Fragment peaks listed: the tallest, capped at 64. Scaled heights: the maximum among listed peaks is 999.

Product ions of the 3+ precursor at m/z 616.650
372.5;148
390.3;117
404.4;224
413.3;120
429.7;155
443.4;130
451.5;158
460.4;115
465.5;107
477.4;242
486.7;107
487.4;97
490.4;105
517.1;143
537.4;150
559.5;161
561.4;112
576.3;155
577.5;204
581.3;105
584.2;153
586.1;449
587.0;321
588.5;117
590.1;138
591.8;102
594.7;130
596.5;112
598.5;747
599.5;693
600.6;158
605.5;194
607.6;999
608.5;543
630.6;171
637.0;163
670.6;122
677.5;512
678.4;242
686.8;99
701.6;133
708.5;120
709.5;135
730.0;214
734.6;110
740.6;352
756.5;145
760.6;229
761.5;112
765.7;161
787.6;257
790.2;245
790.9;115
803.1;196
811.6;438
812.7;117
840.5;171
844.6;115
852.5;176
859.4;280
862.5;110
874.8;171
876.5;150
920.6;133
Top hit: IITATATDAAGNATVSENK
How sure: 99%
Elemental formula: C76H130N22O31
Explained intensity: 20%
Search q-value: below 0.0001
Assignments: 390.3 (y3 +ENK), 477.4 (y4 +S), 576.3 (y5 +V), 677.5 (y6 +T), 862.5 (y8 +NA), 811.6 (y17++), 787.6 (b8), 465.5 (b10++ +AA), 637.0 (b14++), 686.8 (b15++ +V), 730.0 (b16++ +S), 678.4 (y6 isotope)

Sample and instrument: Organisms in this study: Bathymodiolus thermophilus and Bathymodiolus azoricus. The peptides come from proteins digested with trypsin. Fragment masses are of low resolution, good to about 0.5 m/z.